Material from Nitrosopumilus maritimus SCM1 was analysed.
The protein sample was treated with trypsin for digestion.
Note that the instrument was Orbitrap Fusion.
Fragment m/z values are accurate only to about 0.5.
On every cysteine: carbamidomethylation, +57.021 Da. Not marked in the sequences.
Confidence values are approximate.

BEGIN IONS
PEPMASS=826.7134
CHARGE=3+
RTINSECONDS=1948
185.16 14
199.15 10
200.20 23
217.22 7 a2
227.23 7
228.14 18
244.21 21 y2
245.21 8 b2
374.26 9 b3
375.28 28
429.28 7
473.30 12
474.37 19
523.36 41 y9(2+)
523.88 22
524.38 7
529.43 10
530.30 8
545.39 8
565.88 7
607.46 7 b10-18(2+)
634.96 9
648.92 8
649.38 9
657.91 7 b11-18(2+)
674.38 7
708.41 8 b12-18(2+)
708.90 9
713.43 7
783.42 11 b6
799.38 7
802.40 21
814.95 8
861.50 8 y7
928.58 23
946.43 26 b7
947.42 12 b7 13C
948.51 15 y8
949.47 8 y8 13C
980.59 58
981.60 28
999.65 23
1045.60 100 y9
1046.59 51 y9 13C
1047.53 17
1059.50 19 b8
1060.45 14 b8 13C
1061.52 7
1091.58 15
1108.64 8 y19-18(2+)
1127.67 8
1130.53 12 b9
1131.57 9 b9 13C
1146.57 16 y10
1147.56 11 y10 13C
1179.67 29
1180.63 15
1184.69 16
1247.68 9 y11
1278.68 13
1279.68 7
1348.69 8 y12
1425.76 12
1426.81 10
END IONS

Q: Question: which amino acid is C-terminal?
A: Lysine, i.e. K.

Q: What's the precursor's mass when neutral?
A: Taking the proton mass 1.00728 off the m/z and then multiplying by 3 gives 2477.118 Da.

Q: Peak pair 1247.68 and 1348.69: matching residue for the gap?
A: Difference 101.01, in line with threonine (T) (residue mass 101.05).

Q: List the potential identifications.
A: FPEMDYYLATTTPSDENMKPK (prob. 99%)

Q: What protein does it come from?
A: Glyoxalase/bleomycin resistance protein/dioxygenase (Nmar_1463, A9A3U7), residues 32 to 52.

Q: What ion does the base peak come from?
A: The peak at m/z 1045.60 is assigned to y9, which represents the last 9 residues (PSDENMKPK), charge 1+.